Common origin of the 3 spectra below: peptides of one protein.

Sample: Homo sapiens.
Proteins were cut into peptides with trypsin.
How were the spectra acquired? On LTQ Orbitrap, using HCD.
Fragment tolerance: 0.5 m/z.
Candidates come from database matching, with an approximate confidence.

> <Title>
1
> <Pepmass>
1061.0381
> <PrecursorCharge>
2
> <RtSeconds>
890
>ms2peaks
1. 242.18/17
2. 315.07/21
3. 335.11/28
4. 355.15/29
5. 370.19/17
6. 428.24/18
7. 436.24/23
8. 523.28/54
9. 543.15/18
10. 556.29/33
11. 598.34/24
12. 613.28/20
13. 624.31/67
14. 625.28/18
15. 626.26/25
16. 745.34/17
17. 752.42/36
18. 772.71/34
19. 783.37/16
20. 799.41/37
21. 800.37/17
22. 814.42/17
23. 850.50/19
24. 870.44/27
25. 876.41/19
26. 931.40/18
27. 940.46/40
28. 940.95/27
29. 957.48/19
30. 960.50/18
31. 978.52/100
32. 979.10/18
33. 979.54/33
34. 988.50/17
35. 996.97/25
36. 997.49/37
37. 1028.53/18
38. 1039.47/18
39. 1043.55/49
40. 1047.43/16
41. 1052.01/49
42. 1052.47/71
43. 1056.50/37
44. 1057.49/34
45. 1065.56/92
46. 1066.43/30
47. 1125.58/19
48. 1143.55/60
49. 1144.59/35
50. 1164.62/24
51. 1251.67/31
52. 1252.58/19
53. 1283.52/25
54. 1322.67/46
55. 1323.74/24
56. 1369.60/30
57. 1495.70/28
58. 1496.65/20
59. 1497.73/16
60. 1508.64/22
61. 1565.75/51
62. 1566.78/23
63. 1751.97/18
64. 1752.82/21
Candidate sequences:
1. KLGAGEGGEASVSPEKTSTTSK (99%)
Assignments: [(335.11, "y3"), (436.24, "y4"), (523.28, "y5"), (624.31, "y6"), (752.42, "y7"), (978.52, "y9"), (1065.56, "y10"), (1164.62, "y11"), (1251.67, "y12"), (626.26, "y12 2+"), (1322.67, "y13"), (1508.64, "y15"), (1565.75, "y16"), (783.37, "y16 2+"), (1751.97, "y18"), (876.41, "y18 2+"), (997.49, "y21 2+"), (242.18, "b2"), (370.19, "b4"), (556.29, "b6"), (613.28, "b7"), (799.41, "b9"), (870.44, "b10"), (957.48, "b11"), (1056.50, "b12"), (1143.55, "b13"), (1369.60, "b15"), (960.50, "y9-H2O"), (1047.43, "y10-H2O"), (931.40, "y20-H2O 2+"), (1039.47, "b12-NH3"), (1125.58, "b13-H2O"), (1028.53, "a12"), (940.46, "y20 2+ or b11-NH3"), (1052.47, "precursor-H2O 2+"), (625.28, "y6 M+1"), (800.37, "b9 M+1"), (1066.43, "y10 M+1"), (1144.59, "b13 M+1"), (1252.58, "y12 M+1"), (1323.74, "y13 M+1"), (1566.78, "y16 M+1"), (1752.82, "y18 M+1")]

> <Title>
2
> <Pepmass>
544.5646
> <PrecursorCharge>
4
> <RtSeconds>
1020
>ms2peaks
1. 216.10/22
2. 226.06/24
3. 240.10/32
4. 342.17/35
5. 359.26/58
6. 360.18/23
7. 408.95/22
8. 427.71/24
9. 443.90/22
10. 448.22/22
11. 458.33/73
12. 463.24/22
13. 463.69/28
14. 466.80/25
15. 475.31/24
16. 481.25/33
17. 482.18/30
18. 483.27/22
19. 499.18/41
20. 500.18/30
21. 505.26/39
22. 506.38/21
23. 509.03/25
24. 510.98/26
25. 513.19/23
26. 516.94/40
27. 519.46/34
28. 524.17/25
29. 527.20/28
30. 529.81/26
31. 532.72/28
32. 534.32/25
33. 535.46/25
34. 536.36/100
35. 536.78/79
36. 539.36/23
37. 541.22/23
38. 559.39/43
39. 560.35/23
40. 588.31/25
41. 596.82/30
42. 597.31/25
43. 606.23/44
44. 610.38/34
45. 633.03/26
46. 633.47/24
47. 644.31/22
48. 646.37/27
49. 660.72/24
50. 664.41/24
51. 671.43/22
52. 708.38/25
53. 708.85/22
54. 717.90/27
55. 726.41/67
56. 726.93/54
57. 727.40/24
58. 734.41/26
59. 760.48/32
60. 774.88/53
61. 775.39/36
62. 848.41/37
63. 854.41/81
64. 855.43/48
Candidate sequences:
1. SPSKVKPPVRNPQNSTVLAR (99%)
Assignments: [(359.26, "y3"), (458.33, "y4"), (559.39, "y5"), (646.37, "y6"), (760.48, "y7"), (726.41, "y13 2+"), (774.88, "y14 2+"), (499.18, "b5"), (708.38, "b13 2+"), (481.25, "b5-H2O"), (610.38, "b6-NH3"), (644.31, "b12 2+ or b18 3+")]

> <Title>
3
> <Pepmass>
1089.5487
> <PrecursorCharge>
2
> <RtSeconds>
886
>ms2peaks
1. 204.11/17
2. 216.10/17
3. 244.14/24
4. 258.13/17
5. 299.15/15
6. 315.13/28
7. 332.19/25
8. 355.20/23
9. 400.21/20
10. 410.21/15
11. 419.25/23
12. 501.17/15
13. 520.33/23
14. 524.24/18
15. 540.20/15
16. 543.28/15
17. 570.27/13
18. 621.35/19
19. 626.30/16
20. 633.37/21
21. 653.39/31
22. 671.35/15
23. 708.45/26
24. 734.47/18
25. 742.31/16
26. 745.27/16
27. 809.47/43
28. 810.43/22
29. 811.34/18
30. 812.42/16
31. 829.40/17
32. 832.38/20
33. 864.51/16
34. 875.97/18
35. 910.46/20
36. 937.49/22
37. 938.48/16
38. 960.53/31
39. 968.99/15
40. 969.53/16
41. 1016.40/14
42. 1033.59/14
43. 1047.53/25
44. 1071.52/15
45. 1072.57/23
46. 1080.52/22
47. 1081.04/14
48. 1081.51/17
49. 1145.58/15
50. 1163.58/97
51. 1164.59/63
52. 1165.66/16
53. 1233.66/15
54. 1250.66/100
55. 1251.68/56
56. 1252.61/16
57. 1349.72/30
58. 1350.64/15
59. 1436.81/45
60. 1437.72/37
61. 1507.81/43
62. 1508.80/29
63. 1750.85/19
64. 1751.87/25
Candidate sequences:
1. LGAGEGGEASVSPEKTSTTSKGK (99%)
Assignments: [(204.11, "y2"), (332.19, "y3"), (419.25, "y4"), (520.33, "y5"), (621.35, "y6"), (708.45, "y7"), (809.47, "y8"), (937.49, "y9"), (1163.58, "y11"), (1250.66, "y12"), (626.30, "y12 2+"), (1349.72, "y13"), (1436.81, "y14"), (1507.81, "y15"), (1750.85, "y18"), (875.97, "y18 2+"), (968.99, "y20 2+"), (299.15, "b4"), (671.35, "b8"), (742.31, "b9"), (829.40, "b10"), (315.13, "y3-NH3"), (1145.58, "y11-H2O"), (1233.66, "y12-NH3"), (410.21, "b5-H2O"), (524.24, "b7-H2O"), (653.39, "b8-H2O"), (910.46, "b11-H2O"), (400.21, "a5"), (1080.52, "precursor-H2O 2+"), (810.43, "y8 M+1"), (938.48, "y9 M+1"), (1164.59, "y11 M+1"), (1251.68, "y12 M+1"), (1350.64, "y13 M+1"), (1437.72, "y14 M+1"), (1508.80, "y15 M+1"), (1751.87, "y18 M+1")]

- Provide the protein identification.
  Treacle protein (TCOF1, Q13428).

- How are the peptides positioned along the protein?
  SPSKVKPPVRNPQNSTVLAR (823-842), KLGAGEGGEASVSPEKTSTTSK (1366-1387), LGAGEGGEASVSPEKTSTTSKGK (1367-1389).

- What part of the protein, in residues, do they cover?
  The peptides include 44 of the 1488 residues of the protein (3%).